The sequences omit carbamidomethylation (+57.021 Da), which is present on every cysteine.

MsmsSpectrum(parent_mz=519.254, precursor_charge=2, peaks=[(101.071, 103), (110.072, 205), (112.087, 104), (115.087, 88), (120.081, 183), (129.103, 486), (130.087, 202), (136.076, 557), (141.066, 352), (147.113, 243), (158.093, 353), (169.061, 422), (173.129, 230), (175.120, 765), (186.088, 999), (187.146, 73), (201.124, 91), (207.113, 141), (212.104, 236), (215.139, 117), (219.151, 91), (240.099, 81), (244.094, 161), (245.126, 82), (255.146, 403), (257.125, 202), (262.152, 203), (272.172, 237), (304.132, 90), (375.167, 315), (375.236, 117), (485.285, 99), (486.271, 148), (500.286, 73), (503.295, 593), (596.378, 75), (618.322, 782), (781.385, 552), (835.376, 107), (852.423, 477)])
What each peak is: 101.071 -> Imm-Q | 112.087 -> Imm-R-NH3 | 136.076 -> Imm-Y | 158.093 -> a2 | 169.061 -> b2-NH3 | 173.129 -> int. LS-CO | 175.120 -> y1 | 186.088 -> b2 | 201.124 -> int. LS | 240.099 -> b3-NH3 | 244.094 -> int. DQ | 245.126 -> y2-NH3 | 257.125 -> b3 | 262.152 -> y2 | 375.236 -> y3 | 485.285 -> y4-H2O | 486.271 -> y4-NH3 | 503.295 -> y4 | 618.322 -> y5 | 781.385 -> y6 | 852.423 -> y7
Sequences that fit:
1) ANAYDQLSR 0.99
Calculated monoisotopic mass: 1036.4938 Da; Share of listed intensity explained: 66%; Bonds covered: 7 of 8; Protein match: Mitochondrial import receptor subunit tom70 (tom70, P23231); Species: Neurospora crassa; Order taken from the database: A1-N2

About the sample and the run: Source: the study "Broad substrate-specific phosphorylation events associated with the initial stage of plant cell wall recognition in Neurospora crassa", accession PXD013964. Sampled organism(s): Neurospora crassa. The sample: strain: FGSC 2489; genotype: wild type; medium: Vogel's salts, pre-grown on 2% sucrose; treatment: D-xylose; dose: 2 mM; time: 2 minute. Protease for the digest: trypsin. Note that the instrument was Q Exactive.